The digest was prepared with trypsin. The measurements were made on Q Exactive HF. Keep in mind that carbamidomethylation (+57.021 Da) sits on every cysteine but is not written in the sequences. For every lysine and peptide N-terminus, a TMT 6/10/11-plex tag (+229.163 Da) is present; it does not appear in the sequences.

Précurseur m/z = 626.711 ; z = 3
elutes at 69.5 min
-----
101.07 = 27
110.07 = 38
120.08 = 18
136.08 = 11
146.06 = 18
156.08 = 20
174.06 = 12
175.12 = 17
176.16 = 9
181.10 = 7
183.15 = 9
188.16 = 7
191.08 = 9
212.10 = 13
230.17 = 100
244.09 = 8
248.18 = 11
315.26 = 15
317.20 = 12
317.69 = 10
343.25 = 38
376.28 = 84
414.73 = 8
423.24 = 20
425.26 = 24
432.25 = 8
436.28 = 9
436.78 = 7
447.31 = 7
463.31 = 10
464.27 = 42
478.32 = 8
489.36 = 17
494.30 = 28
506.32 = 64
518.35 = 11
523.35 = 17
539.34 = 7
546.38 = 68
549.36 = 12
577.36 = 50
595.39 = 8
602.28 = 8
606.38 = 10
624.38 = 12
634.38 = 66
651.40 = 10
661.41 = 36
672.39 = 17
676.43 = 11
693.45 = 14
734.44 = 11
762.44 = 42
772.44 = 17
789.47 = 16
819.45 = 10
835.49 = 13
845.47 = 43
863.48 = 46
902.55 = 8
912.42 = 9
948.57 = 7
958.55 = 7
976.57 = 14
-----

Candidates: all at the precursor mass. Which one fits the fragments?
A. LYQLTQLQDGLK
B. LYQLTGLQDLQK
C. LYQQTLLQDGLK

C (LYQQTLLQDGLK). b and y ions that find a matching peak: 10 for A, 4 for B and 12 for C.

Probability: 0.99
Matched peaks: 376.28 [y1]; 489.36 [y2]; 546.38 [y3]; 661.41 [y4]; 789.47 [y5]; 902.55 [y6]; 343.25 [b1]; 506.32 [b2]; 634.38 [b3]; 762.44 [b4]; 863.48 [b5]; 976.57 [b6]; 772.44 [y5-NH3]; 845.47 [b5-H2O]; 958.55 [b6-H2O]; 315.26 [a1]; 478.32 [a2]; 606.38 [a3]; 734.44 [a4]; 835.49 [a5]; 948.57 [a6]; 244.09 [internal QD]; 101.07 [immonium Q]; 136.08 [immonium Y]; 230.17 [intact tag]